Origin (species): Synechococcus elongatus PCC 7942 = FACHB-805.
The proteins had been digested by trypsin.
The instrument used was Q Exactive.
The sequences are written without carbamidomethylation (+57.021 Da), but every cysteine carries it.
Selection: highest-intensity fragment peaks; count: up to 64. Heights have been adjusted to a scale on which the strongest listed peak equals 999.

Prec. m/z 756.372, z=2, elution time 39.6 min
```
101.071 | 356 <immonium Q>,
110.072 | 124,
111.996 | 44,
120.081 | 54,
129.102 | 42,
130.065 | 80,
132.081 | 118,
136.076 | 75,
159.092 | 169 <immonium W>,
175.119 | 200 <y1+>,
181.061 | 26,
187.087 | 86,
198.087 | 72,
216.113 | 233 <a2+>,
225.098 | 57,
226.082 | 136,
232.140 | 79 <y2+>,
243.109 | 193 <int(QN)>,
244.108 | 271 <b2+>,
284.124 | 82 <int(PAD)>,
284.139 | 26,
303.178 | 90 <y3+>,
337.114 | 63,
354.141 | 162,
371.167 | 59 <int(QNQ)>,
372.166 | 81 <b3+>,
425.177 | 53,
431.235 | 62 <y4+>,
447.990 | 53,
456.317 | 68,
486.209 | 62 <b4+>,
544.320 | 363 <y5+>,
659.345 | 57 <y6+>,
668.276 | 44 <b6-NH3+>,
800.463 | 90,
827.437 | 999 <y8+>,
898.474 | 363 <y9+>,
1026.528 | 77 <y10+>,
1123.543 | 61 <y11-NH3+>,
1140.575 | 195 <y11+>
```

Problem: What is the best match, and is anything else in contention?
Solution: GWQNQAPADLQAGR (prob. 0.99)

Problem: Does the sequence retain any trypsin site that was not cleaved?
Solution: Zero.